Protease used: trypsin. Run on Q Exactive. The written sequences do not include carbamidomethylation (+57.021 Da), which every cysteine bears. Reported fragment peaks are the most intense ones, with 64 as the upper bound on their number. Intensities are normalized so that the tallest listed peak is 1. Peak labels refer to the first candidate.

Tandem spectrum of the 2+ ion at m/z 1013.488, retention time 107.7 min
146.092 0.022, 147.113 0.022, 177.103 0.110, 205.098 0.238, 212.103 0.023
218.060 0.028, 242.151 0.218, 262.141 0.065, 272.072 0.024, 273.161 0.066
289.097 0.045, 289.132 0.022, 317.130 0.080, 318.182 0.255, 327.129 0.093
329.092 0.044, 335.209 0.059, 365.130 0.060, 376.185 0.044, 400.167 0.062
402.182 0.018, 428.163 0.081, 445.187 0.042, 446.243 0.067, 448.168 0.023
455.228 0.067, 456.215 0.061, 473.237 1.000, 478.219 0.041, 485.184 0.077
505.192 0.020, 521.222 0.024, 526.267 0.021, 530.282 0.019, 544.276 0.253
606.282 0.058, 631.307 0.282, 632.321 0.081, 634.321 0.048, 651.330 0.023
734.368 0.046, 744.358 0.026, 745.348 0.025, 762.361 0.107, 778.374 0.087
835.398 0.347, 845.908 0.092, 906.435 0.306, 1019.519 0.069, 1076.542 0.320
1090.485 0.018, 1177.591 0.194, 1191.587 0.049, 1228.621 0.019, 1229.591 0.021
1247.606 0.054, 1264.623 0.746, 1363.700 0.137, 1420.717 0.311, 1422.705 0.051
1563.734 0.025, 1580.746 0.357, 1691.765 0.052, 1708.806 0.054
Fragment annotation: 147.113: y1+ | 262.141: y2+ | 376.185: y3+ | 473.237: y4+ | 544.276: y5+ | 631.307: y6+ | 778.374: y7+ | 835.398: y8+ | 906.435: y9+ | 1019.519: y10+ | 1076.542: y11+ | 1177.591: y12+ | 1264.623: y13+ | 1363.700: y14+ | 1420.717: y15+ | 1580.746: y16+ | 1708.806: y17+ | 205.098: b2+ | 318.182: b3+ | 446.243: b4+ | 762.361: b7+ | 1191.587: b12+ | 455.228: y4-H2O+ | 456.215: y4-NH3+ | 526.267: y5-H2O+ | 1247.606: y13-NH3+ | 1691.765: y17-NH3+ | 845.908: y17-H2O++ | 744.358: b7-H2O+ | 177.103: a2+ | 734.368: a7+ | 212.103: int PN | 218.060: int CG | 242.151: int LQ | 289.097: int QC | 317.130: int CGV | 327.129: int PND | 402.182: int LQC | 445.187: int QCGV
Peptide call: GFLQCGVSTGLAGFSAPNDK, 99%
Elemental formula: C88H136N24O29S
Bonds covered: 18 of 19
Observed mass: 2024.961 Da